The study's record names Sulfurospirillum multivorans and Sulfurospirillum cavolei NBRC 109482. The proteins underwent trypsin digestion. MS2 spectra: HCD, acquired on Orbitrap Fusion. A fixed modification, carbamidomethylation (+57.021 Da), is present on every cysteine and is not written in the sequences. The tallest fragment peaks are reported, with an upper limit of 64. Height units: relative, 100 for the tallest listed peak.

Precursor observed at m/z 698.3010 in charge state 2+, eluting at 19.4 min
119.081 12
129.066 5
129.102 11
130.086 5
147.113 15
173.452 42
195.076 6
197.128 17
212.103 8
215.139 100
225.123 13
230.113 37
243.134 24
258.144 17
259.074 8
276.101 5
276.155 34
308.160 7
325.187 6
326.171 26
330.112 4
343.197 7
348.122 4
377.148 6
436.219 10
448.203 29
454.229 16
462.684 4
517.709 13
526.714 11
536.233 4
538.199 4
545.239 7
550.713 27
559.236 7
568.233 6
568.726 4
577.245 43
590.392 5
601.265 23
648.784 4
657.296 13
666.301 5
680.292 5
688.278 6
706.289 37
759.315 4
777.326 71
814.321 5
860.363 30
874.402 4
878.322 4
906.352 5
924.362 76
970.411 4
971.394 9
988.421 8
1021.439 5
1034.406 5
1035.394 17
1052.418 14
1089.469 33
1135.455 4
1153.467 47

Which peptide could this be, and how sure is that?
EITQM[Oxidation]AEEGDEK
Probability correct: 0.99
Runners-up: none

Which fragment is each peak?
- y1, 147.113
- y2, 276.155
- y4, 448.203
- y5, 577.245
- y6, 706.289
- y7, 777.326
- y8, 924.362
- y8²⁺, 462.684
- y9, 1052.418
- y9²⁺, 526.714
- y10, 1153.467
- b2, 243.134
- y1-H2O, 129.102
- y1-NH3, 130.086
- y2-H2O, 258.144
- y5-H2O, 559.236
- y6-H2O, 688.278
- y7-H2O, 759.315
- y8-CH4SO, 860.363
- y8-H2O, 906.352
- y9-CH4SO, 988.421
- y9-H2O, 1034.406
- y9-NH3, 1035.394
- y9-H2O²⁺, 517.709
- y10-CH4SO, 1089.469
- y10-H2O, 1135.455
- y10-H2O²⁺, 568.233
- y10-NH3²⁺, 568.726
- b2-H2O, 225.123
- b3-H2O, 326.171
- b4-H2O, 454.229
- b5-H2O, 601.265
- a2, 215.139
- prec-CH4SO²⁺, 666.301
- internal-TQ-H2O, 212.103
- internal-TQ, 230.113
- internal-QM[Oxidation], 276.101
- internal-ITQ-H2O, 325.187
- internal-M[Oxidation]AE-H2O, 330.112
- internal-ITQ, 343.197
- internal-M[Oxidation]AE, 348.122
- internal-TQM[Oxidation], 377.148

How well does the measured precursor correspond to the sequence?
The deviation from the calculated m/z of 698.3008 is +0.2 ppm.

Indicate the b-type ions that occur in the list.
b2.

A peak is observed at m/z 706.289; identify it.
That's y6 at m/z 706.289, in other words the last 6 residues (EEGDEK), charge 1+.

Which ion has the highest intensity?
That peak, m/z 215.139, is a2: the first 2 residues (EI), charge 1+, minus CO.